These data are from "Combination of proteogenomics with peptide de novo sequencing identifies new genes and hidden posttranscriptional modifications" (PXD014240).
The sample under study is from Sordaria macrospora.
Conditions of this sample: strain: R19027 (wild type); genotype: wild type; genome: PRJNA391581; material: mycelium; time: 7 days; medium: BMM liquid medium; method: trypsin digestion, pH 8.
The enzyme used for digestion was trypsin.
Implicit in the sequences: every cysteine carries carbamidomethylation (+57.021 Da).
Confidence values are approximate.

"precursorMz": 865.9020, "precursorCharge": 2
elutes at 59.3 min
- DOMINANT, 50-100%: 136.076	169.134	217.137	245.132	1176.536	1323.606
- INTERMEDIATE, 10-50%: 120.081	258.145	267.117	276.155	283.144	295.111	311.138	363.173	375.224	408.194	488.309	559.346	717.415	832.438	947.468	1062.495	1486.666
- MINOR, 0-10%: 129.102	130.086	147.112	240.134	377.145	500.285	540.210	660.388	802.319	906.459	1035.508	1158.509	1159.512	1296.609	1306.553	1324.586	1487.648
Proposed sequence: IMYFNDDDGTALVEK
Posterior probability: 99%
Modifications: none | Elemental formula: C76H115N17O27S | Calculated monoisotopic mass: 1729.7869 Da | Matched intensity: 87% | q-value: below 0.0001 | From protein: 6-phosphogluconate dehydrogenase, decarboxylating (SMACR_02832, A0A8S9A005) | Protein positions: 240-254 | Taxon: Sordaria macrospora | Peptide ends: one end was not made by the enzyme
What each peak is: 1176.536 is y(11) | 217.137 is a(2) | 245.132 is b(2) | 1323.606 is y(12) | 136.076 is Imm-Y | 283.144 is int YF-28 | 1486.666 is y(13) | 717.415 is y(7) | 1062.495 is y(10) | 947.468 is y(9) | 375.224 is y(3) | 408.194 is b(3) | 832.438 is y(8) | 488.309 is y(4) | 258.145 is y(2)-18 | 276.155 is y(2) | 267.117 is int MY-28 | 120.081 is Imm-F | 311.138 is int YF | 559.346 is y(5) | 295.111 is int MY | 147.112 is y(1) | 1159.512 is y(11)-17 | 129.102 is y(1)-18 | 660.388 is y(6) | 540.210 is int YFND | 377.145 is int FND | 130.086 is y(1)-17